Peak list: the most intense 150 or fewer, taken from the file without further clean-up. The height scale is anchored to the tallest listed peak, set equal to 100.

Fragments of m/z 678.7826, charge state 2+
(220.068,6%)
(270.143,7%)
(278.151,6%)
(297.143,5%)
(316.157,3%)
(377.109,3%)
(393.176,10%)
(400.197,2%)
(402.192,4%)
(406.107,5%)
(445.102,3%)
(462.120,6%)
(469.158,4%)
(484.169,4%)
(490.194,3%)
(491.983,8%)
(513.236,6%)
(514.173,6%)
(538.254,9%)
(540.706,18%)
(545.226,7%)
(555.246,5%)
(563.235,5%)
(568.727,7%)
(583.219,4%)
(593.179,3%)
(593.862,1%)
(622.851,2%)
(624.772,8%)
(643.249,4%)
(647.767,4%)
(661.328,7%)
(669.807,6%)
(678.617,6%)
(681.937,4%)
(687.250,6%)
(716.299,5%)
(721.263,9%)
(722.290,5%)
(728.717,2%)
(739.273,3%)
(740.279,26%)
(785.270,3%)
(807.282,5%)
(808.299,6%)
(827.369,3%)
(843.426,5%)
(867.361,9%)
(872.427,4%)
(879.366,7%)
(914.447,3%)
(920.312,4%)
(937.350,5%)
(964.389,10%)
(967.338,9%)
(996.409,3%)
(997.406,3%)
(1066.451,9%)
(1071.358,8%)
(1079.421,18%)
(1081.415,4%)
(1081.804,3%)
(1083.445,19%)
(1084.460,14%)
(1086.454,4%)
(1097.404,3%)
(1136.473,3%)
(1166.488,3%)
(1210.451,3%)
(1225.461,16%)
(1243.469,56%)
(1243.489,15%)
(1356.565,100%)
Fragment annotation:
- y2, 278.151
- y3, 393.176
- y6, 739.273
- y7, 867.361
- y8, 996.409
- y9, 1083.445
- y10, 1243.469
- b4, 490.194
- b8, 964.389
- b9, 1079.421
- b10, 1210.451
- y6-H2O, 721.263
- y10-H2O, 1225.461
- internal C[Carbamidomethyl]SE, 377.109
Possible peptides:
1. IC[Carbamidomethyl]SEKGC[Carbamidomethyl]EDMK (0.99)
PTMs: carbamidomethylation on C2 and carbamidomethylation on C7; Formula: C52H89N15O21S3; Monoisotopic mass: 1355.5520 Da; Intensity explained: 28%; Bonds covered: 8 of 10; Precursor neutral mass: 1355.551 Da; Residues whose order the peaks leave open: G6-E8

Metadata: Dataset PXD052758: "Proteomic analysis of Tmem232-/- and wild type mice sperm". This sample is of Mus musculus origin. Conditions of this sample: material: sperm from caudal epididymis; time: 8 weeks old; multiplexed genotypes: Tmem232 knockout and wild type. enzyme=trypsin. The spectra were recorded on timsTOF Pro. Peaks come from MaxQuant's processed lists, in which most multiply charged fragments are given as 1+.